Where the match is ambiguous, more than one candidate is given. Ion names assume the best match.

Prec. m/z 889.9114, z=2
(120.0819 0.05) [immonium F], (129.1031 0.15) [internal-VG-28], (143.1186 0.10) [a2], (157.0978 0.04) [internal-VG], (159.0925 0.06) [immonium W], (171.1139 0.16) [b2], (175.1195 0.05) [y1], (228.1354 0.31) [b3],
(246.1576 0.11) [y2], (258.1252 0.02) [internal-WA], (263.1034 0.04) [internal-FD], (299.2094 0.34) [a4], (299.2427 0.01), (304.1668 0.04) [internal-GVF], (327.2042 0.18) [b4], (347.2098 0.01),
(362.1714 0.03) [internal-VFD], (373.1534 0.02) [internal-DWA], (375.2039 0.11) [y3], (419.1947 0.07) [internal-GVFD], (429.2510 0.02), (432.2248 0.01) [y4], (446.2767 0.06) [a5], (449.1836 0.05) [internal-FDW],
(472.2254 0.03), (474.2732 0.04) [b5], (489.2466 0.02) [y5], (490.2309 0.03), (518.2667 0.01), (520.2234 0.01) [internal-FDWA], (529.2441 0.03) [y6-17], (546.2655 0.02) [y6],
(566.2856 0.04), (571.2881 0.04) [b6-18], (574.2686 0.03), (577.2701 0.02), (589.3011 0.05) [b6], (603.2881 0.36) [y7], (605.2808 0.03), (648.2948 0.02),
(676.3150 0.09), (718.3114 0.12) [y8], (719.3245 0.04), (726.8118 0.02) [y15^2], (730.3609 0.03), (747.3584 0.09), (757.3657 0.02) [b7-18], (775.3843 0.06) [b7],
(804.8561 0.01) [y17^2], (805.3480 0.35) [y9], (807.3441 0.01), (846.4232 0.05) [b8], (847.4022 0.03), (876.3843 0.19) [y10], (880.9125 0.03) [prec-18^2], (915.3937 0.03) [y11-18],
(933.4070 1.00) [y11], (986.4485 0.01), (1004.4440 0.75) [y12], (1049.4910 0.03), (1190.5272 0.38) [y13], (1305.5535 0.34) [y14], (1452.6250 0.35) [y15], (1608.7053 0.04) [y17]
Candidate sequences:
#1 AVGVFDWAGASDGGGGEAR | very strong, 99%
Modifications: none | Elemental formula: C76H111N23O27 | Error: +3.5 ppm | Share of listed intensity explained: 92% | Bonds covered: 17 of 18 | Protein match: Sodium/hydrogen exchanger 6 (SLC9A6, Q92581) | Organism: Homo sapiens | Precursor neutral mass: 1777.808 Da | Residues whose order the peaks leave open: A1-V2

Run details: The sample is from Homo sapiens. For these spectra the fragmentation method was HCD.